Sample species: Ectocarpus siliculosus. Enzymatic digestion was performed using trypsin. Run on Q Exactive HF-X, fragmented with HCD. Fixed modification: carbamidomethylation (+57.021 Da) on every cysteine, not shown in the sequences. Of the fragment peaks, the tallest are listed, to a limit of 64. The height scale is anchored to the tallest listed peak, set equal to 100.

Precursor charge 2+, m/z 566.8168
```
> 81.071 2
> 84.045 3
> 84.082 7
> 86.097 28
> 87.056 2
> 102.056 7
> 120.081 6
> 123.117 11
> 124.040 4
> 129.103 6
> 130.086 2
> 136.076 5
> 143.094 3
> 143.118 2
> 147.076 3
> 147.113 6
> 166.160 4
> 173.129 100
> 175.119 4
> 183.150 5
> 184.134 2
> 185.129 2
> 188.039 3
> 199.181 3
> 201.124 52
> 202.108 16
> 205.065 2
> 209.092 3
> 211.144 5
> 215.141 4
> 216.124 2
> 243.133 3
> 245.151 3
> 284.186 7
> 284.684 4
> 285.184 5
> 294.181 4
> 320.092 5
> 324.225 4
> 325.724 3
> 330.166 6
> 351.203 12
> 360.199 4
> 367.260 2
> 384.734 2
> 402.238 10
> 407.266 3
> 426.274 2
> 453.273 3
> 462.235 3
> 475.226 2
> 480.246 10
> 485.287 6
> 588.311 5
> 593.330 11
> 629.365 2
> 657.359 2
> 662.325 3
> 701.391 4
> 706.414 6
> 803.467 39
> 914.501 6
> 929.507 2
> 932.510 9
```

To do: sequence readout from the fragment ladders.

Taking the precursor at m/z 566.8168 with its charge of 2+, we get a neutral mass of 1131.619 Da.

Series: y; read from: C-terminus; start: water plus a proton (19.018):
y1 147.113: +128.095 = K
y2 294.181: +147.068 = F
y3 351.203: +57.022 = G
y4 480.246: +129.043 = E
y5 593.330: +113.084 = L/I
y6 706.414: +113.084 = L/I
y7 803.467: +97.053 = P
y8 932.510: +129.043 = E
Final y -> MH+: 200.12 = a gap that may be L/I + S, or T + V (this step gives no order)

b ladder, starting at 1.007 for a proton, read from the N-terminus:
b2 201.124: +200.117 = a gap that may be L/I + S, or T + V (this step gives no order)
b3 330.166: +129.042 = E

That gives {200.117}EPLLEGFK; these steps do not settle the rest. I and L are not distinguished.

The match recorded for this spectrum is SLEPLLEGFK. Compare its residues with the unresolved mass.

Gap 200.117 -> SL (200.116)
Whole peptide: calculated 1131.618 Da, measured 1131.619.

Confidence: almost certain, 99%
Peak assignments: 173.129 (a2); 201.124 (b2); 803.467 (y7); 86.097 (imm L/I); 351.203 (y3); 593.330 (y5); 402.238 (y7^2+); 480.246 (y4); 932.510 (y8); 102.056 (imm E); 84.082 (imm K-NH3); 120.081 (imm F); 914.501 (y8-H2O); 706.414 (y6); 147.113 (y1); 330.166 (b3); 129.103 (y1-H2O); 211.144 (int(PL)); 183.150 (int(PL-CO)); 294.181 (y2); 215.141 (int(LE-CO)); 84.045 (imm E-H2O); 453.273 (int(LEPL)); 462.235 (y4-H2O); 243.133 (int(LE)); 657.359 (int(PLLEGF)); 130.086 (y1-NH3)